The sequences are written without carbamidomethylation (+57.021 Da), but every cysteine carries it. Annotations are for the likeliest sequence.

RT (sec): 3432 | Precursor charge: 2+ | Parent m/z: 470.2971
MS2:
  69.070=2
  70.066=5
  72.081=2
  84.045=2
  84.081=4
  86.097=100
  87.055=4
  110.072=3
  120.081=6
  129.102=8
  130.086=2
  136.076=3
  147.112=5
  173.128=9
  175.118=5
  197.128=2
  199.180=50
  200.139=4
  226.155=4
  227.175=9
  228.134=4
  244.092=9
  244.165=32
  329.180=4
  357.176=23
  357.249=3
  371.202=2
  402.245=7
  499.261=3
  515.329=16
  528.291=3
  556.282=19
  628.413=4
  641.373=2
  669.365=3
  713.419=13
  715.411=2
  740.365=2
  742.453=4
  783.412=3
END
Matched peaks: immonium P (70.066), immonium E-H2O (84.045), immonium K-NH3 (84.081), immonium L/I (86.097), immonium N (87.055), y1-H2O (129.102), y1-NH3 (130.086), y1 (147.112), a2 (199.180), int(IN-CO) (200.139), y2-H2O (226.155), b2 (227.175), int(IN) (228.134), int(NE) (244.092), y2 (244.165), int(INE) (357.176), y3 (357.249), y6 (713.419)
Peptide call: LINELIPK
Chance of being right: 98%
Could also be: none found
Modified residues: none | Elemental formula: C44H78N10O12 | Explained intensity: 73% | From protein: Aldehyde dehydrogenase domain-containing protein (100113596, A0A7M7QFQ1) | Order not fixed by the main ion series: N3-L5
Likely co-fragmented peptide: RVDGAGINIINLR (3+), giving y1 (175.118), b3 (371.202), y3 (402.245), b5 (499.261), y4 (515.329), b6 (556.282), y5 (628.413), b7 (669.365), y6 (742.453), b8 (783.412)

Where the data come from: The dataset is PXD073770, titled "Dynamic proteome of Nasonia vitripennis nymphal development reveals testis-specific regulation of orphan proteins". Material from Nasonia vitripennis was analysed. The sample was digested using trypsin. Instrument = Q Exactive HF.